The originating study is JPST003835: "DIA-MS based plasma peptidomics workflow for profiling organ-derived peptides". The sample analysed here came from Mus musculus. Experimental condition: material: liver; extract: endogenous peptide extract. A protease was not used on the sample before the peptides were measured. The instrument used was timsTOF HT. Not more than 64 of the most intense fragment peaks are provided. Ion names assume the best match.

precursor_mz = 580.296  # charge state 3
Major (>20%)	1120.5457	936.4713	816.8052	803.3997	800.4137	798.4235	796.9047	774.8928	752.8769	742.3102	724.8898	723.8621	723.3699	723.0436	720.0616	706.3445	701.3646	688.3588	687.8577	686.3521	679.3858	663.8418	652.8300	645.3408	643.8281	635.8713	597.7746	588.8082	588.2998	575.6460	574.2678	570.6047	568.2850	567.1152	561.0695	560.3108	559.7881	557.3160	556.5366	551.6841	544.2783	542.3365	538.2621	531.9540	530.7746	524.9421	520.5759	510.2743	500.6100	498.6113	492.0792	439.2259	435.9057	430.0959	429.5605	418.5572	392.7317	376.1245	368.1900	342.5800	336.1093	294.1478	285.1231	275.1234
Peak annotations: 294.1478 y2 +FQ, 706.3445 y7, 803.3997 y8 +P, 275.1234 b2 +HH, 688.3588 b6, 936.4713 b8 +FT, 588.2998 b11(2+) +PAA, 687.8577 b13(2+) +QA, 723.3699 b14(2+) +A, 796.9047 b15(2+) +F, 723.8621 y14-H2O(2+), 544.2783 b10-NH3(2+), 643.8281 b12-NH3(2+)
Top hit: HHLGKDFTPAAQAAFQ 99%
Calculated monoisotopic mass: 1737.8587 Da
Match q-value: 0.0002
Neutral mass: 1737.866 Da
Residues whose order the peaks leave open: L3-D6, F7-T8, Q12-A13